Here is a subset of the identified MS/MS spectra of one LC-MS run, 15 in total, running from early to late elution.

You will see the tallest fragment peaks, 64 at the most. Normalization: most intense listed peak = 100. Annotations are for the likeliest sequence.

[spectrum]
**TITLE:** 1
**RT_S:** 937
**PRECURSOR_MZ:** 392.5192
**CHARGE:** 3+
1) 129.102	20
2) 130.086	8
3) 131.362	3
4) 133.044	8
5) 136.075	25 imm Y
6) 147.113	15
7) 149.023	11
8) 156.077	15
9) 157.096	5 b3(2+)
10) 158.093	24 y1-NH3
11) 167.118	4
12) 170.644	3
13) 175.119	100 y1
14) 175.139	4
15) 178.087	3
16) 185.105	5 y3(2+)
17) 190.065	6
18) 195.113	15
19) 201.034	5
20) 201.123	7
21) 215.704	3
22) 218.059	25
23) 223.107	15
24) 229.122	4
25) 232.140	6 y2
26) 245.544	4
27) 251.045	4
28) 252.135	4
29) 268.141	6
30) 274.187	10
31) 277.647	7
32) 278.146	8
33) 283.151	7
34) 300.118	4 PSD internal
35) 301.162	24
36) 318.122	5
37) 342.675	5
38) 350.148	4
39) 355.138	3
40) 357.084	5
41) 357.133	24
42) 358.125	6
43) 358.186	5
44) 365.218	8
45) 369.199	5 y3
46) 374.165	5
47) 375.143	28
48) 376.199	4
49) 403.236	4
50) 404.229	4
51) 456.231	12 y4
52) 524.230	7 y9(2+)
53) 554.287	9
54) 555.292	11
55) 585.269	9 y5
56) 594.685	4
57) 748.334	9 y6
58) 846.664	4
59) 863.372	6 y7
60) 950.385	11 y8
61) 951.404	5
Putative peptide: KPSDYESHGR
Probability: 99%
Theoretical neutral mass: 1174.5367 Da

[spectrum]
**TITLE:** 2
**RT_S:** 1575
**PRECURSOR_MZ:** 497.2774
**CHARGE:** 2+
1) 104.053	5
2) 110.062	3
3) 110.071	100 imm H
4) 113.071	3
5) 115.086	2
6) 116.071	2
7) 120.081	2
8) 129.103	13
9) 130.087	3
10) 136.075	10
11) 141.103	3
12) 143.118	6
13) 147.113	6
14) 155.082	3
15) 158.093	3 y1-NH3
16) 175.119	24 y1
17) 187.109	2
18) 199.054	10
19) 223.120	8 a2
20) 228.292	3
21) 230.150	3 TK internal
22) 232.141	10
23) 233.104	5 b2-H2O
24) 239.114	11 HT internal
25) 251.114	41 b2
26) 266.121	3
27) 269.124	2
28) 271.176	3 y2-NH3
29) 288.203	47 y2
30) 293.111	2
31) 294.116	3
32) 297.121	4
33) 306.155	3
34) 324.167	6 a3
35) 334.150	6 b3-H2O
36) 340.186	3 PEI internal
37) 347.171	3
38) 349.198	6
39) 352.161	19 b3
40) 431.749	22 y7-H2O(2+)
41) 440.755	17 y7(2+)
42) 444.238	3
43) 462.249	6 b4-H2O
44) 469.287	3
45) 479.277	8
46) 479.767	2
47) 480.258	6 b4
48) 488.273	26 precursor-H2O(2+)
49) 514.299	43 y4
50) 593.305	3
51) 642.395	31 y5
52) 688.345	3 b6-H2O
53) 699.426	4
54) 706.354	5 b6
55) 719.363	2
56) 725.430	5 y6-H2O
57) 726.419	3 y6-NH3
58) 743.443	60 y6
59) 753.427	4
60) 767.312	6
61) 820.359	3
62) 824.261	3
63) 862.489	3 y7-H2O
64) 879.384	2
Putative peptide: (ac)-AHTKPEIR
Probability: 99%
Theoretical neutral mass: 992.5403 Da

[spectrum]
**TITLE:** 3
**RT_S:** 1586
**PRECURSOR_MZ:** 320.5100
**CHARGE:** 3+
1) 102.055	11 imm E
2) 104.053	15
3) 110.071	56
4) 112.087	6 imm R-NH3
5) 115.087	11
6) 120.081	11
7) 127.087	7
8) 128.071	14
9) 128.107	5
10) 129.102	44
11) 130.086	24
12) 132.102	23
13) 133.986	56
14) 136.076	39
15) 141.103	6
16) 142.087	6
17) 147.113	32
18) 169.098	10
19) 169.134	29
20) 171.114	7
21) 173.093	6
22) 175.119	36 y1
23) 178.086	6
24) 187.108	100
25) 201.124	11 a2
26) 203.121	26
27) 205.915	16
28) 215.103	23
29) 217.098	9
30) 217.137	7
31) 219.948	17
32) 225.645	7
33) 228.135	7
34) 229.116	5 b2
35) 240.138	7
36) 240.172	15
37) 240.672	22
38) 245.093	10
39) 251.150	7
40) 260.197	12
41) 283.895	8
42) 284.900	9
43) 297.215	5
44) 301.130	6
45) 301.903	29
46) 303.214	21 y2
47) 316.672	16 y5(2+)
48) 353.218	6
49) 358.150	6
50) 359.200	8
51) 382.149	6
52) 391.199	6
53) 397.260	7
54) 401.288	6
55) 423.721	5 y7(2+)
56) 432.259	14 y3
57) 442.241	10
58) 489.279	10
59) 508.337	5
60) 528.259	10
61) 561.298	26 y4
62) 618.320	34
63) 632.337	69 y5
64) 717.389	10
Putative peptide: IDVAEEKR
Probability: 99%
Theoretical neutral mass: 958.5084 Da

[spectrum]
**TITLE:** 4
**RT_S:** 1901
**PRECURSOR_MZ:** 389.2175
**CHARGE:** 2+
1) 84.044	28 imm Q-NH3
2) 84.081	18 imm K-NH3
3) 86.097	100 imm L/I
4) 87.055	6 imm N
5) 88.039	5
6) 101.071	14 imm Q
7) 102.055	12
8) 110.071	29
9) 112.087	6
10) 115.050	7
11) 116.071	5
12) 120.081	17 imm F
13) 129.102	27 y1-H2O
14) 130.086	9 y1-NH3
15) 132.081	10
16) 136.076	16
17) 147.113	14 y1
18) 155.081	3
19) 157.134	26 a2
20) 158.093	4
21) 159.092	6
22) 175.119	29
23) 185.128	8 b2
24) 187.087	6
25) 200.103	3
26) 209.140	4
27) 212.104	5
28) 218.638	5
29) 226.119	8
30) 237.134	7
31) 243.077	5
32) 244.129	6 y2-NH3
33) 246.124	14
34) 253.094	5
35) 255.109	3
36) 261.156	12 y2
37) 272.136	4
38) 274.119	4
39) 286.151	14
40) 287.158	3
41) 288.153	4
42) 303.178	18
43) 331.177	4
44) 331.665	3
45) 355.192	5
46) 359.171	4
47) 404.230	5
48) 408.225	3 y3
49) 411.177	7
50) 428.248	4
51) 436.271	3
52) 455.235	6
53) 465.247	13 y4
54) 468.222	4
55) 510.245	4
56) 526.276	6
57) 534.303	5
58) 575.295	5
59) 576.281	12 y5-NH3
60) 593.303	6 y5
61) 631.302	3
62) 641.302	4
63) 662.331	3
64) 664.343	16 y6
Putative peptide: LAQGFNK
Probability: 99%
Theoretical neutral mass: 776.4181 Da

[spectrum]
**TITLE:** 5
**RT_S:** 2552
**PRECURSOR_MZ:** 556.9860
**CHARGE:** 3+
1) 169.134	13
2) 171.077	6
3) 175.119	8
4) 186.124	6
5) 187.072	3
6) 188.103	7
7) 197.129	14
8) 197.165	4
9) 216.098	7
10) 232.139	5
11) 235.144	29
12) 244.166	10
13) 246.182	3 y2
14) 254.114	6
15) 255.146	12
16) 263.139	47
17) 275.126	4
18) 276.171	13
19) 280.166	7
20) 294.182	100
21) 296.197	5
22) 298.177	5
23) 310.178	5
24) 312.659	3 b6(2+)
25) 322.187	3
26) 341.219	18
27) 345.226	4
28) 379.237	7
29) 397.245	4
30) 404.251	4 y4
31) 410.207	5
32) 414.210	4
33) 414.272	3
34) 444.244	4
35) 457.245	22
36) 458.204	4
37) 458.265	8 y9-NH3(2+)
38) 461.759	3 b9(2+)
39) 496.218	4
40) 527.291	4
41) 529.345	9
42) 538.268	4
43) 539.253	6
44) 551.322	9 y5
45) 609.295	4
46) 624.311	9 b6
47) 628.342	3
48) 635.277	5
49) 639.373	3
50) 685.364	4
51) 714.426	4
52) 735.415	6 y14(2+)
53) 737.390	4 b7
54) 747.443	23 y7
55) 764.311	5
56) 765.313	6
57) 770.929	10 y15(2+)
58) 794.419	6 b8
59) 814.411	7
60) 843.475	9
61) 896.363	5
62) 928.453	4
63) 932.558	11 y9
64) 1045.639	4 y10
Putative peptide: KAGTEHLGKPVFGTVK
Probability: 99%
Theoretical neutral mass: 1667.9359 Da

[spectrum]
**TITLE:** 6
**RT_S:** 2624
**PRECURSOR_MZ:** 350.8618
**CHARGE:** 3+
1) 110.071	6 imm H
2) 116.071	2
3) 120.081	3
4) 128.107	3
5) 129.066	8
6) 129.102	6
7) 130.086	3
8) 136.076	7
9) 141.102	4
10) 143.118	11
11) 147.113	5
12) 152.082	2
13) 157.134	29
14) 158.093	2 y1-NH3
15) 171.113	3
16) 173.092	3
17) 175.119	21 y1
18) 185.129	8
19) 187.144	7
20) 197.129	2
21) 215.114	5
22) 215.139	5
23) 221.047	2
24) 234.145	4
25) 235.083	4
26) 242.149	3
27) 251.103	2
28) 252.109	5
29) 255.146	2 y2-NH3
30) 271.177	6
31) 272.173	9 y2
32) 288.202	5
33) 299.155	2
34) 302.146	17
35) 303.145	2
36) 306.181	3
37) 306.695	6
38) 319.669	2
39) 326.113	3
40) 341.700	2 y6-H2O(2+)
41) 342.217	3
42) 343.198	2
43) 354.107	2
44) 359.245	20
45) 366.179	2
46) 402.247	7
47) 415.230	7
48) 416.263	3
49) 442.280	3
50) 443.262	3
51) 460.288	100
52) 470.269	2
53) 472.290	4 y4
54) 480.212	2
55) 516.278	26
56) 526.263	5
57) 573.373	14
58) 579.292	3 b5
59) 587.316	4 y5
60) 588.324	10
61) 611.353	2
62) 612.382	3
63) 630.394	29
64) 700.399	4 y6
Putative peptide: VNHLDISPR
Probability: 90%
Theoretical neutral mass: 1049.5618 Da
Apparently also in the isolation window: AGITAIR, charge 2, m/z 351.22; its peaks: b2 129.066, b3 242.149, y2 288.202, b4 343.198, y4 460.288, y5 573.373, y6 630.394

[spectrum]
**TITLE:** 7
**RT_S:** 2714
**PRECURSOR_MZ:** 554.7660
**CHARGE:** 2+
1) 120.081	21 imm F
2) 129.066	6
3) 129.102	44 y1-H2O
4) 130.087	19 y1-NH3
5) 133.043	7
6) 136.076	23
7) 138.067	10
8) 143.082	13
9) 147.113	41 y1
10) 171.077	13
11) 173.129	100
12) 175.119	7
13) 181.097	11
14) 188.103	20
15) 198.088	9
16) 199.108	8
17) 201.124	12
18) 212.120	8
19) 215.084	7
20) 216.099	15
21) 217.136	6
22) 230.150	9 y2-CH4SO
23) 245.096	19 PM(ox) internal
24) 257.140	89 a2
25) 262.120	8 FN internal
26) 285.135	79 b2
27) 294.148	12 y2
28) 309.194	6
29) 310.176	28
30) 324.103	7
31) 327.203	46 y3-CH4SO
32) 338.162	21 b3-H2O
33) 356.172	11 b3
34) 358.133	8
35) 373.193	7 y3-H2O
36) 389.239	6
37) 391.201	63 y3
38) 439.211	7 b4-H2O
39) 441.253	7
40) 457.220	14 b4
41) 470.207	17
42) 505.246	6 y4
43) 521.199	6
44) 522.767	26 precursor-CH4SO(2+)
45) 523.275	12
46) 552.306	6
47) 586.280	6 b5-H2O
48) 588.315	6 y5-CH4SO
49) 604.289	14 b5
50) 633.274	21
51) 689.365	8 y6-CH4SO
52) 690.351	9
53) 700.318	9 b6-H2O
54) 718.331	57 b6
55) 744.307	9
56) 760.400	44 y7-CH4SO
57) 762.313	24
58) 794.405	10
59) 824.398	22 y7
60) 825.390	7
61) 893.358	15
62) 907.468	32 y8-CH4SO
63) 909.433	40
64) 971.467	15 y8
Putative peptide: HFATFNPM(ox)K
Probability: 99%
Theoretical neutral mass: 1107.5172 Da
Apparently also in the isolation window: NTMEYC(cam)YK, charge 2, m/z 554.73; its peaks: b2 216.099, y2 310.176, y3 470.207, y4 633.274, y5 762.313, y6 893.358

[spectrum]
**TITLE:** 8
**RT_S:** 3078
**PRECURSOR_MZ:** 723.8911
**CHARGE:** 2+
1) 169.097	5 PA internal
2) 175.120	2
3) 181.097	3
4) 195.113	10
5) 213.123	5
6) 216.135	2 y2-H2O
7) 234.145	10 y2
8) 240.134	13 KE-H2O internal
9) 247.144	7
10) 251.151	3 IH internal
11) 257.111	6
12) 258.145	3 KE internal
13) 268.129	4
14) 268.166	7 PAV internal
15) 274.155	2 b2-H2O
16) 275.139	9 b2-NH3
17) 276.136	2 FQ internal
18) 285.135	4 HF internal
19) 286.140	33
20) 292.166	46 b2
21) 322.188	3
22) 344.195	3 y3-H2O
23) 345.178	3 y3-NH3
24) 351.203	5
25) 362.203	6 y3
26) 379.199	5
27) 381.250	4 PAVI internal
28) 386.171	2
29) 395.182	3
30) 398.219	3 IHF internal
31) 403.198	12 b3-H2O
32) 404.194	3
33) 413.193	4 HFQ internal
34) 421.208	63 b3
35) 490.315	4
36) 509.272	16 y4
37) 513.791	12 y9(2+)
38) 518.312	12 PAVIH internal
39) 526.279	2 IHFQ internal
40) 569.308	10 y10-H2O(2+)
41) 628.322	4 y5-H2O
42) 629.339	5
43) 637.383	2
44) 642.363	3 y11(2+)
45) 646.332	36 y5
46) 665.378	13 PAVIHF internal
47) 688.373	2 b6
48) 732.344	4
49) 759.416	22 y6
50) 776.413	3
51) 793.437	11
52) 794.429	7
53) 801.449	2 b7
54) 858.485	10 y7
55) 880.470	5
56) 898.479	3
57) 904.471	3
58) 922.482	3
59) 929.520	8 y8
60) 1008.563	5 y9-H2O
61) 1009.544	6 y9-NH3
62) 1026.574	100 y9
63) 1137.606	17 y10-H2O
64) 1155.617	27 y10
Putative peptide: YKEPAVIHFQSK
Probability: 99%
Theoretical neutral mass: 1445.7667 Da

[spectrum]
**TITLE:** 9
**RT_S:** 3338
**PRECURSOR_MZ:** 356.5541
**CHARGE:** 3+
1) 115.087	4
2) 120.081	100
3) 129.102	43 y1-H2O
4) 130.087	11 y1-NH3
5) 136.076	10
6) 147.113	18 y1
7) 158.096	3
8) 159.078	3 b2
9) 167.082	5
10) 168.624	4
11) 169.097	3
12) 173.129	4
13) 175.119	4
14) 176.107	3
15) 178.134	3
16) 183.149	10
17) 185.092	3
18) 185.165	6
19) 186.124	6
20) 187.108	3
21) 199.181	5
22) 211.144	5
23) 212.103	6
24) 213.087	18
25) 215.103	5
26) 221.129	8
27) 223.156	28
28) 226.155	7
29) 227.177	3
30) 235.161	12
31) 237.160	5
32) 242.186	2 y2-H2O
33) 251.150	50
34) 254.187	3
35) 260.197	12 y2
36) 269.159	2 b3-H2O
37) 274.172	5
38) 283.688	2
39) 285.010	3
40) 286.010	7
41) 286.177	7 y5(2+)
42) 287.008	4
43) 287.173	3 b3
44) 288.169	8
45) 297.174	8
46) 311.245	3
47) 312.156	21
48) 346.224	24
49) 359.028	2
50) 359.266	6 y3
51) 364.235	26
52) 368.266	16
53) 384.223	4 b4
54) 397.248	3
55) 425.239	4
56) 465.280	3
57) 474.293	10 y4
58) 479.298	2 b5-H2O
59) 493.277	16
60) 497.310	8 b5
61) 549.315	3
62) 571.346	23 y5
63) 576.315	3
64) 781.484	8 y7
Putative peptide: TGKPLPDVLK
Probability: 99%
Theoretical neutral mass: 1066.6386 Da

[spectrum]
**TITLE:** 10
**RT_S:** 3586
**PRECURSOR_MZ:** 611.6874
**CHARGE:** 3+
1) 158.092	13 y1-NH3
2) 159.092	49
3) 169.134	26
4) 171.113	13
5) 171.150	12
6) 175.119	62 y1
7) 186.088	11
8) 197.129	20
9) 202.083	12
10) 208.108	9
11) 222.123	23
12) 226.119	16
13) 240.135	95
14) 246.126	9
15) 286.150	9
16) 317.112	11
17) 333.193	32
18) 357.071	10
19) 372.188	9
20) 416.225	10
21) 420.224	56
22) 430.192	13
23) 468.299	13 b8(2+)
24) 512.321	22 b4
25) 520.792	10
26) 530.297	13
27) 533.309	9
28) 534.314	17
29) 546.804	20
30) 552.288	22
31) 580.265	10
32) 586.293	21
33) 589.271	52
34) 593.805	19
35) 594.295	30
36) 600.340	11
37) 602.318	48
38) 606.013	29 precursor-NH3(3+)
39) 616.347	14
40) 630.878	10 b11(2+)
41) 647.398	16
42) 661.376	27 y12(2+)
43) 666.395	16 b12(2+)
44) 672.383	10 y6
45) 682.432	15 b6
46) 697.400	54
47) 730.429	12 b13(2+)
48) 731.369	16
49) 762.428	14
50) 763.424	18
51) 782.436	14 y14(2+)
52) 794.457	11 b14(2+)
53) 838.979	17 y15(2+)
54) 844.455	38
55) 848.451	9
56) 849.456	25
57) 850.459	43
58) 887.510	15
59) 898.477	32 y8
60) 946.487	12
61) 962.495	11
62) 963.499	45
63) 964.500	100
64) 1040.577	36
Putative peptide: RLLELGPRPEVAQQAR
Probability: 99%
Theoretical neutral mass: 1832.0381 Da
Apparently also in the isolation window: EKNSDLISWK, charge 2, m/z 610.32; its peaks: y2 333.193, b3 372.188, y3 420.224, y4 533.309, y7 848.451, y8 962.495

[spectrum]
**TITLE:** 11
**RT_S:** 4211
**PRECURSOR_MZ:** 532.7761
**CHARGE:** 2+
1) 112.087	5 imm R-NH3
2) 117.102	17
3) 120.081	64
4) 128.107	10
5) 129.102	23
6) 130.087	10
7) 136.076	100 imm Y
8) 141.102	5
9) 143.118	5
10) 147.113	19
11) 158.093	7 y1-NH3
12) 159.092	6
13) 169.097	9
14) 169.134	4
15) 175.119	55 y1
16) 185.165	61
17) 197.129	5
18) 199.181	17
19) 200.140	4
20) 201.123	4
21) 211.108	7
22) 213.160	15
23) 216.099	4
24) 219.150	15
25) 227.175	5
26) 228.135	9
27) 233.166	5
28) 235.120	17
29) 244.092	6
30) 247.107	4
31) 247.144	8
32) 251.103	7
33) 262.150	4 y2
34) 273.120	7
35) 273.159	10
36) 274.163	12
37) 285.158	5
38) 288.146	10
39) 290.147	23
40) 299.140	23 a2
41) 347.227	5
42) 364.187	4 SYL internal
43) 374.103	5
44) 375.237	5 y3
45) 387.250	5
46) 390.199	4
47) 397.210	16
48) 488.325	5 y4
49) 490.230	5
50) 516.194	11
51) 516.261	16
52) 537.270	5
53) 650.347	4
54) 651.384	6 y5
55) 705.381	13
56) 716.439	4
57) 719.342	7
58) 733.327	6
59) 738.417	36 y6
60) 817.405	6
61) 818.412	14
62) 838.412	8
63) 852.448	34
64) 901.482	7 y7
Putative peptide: YYSYLISR
Probability: 99%
Theoretical neutral mass: 1063.5338 Da

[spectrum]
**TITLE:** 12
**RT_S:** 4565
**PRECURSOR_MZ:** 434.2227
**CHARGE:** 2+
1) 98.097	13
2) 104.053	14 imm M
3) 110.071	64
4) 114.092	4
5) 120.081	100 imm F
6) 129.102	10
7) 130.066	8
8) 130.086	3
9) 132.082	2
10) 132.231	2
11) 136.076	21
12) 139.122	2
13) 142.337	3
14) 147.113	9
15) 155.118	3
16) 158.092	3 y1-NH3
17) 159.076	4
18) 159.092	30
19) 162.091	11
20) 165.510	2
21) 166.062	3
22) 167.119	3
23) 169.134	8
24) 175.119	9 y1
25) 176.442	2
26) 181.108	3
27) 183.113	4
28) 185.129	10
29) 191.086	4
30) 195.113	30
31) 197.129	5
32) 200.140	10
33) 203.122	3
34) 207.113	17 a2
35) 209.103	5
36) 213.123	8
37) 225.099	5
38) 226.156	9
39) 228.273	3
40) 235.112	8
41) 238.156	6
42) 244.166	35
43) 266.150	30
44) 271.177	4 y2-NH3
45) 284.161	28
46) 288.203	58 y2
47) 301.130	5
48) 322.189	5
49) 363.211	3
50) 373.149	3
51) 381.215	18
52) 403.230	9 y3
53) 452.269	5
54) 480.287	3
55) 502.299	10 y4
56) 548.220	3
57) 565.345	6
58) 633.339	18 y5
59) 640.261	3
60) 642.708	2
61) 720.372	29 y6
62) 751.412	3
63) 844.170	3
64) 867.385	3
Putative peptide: FSMVDIR
Probability: 99%
Theoretical neutral mass: 866.4320 Da

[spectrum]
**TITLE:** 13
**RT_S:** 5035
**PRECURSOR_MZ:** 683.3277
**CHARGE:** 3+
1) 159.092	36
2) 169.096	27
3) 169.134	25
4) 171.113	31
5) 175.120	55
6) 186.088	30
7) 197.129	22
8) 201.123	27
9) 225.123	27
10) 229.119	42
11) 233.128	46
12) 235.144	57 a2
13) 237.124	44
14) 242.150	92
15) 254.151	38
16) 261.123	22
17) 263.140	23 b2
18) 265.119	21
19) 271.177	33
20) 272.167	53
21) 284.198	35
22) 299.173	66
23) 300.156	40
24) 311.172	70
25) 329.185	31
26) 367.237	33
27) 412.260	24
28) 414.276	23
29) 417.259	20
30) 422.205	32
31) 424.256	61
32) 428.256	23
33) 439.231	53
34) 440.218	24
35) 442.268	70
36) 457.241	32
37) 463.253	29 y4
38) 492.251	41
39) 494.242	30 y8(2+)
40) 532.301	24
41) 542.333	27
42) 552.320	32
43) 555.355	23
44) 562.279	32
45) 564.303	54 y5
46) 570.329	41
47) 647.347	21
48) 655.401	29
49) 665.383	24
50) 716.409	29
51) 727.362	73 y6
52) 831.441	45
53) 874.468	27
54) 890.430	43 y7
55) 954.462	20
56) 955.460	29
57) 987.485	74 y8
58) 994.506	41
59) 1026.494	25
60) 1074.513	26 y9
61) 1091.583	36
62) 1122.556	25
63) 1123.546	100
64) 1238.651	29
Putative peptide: YVGNLYTYSPYYTSTQK
Probability: 90%
Theoretical neutral mass: 2046.9575 Da

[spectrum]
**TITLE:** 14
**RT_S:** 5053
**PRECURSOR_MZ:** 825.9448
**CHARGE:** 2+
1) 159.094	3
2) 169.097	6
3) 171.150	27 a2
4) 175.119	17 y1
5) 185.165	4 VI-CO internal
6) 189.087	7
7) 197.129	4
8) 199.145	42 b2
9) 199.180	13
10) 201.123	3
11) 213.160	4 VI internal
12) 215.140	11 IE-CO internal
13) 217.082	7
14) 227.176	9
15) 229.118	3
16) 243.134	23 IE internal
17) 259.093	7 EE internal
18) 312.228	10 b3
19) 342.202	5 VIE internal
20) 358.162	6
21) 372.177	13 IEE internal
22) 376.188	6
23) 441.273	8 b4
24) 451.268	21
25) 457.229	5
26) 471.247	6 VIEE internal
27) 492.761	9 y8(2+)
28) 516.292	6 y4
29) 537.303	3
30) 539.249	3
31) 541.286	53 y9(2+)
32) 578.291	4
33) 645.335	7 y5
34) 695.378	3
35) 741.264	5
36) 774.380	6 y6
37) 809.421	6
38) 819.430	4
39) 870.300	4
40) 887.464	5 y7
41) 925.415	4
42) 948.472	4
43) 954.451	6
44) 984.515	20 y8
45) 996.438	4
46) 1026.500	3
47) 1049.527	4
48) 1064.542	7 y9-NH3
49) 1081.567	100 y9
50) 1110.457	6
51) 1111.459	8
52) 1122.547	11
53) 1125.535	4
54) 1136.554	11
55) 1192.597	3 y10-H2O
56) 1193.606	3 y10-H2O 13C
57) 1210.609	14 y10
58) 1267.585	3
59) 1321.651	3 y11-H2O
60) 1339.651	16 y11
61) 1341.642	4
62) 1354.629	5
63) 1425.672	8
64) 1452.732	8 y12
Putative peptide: VVIEEPPLEENLNR
Probability: 90%
Theoretical neutral mass: 1649.8625 Da

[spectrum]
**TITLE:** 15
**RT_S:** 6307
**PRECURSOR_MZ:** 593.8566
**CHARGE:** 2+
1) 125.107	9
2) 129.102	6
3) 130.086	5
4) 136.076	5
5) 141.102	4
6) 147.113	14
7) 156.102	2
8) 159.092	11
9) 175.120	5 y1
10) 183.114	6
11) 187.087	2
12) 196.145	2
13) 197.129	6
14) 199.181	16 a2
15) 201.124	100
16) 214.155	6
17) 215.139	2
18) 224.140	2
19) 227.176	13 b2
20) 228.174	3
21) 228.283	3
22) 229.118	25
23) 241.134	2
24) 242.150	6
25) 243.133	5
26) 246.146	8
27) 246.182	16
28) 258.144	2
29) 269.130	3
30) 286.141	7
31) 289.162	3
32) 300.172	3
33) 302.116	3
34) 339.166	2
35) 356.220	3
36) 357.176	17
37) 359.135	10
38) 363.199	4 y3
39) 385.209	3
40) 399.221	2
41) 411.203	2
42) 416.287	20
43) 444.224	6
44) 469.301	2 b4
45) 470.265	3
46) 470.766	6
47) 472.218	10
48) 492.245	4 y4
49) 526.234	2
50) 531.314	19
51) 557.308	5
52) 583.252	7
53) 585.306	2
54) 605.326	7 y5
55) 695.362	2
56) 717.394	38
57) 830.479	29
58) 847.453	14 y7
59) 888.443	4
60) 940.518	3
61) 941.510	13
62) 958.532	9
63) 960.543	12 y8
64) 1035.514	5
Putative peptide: LLIELIESTR
Probability: 90%
Theoretical neutral mass: 1185.6969 Da

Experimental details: Sample source (organism): Bombyx mori. Experimental condition: material: whole animal; time: egg, freshly laid (white); stage: egg. The sample was digested using trypsin. The spectra come from Orbitrap Exploris 480, and fragmentation was by HCD.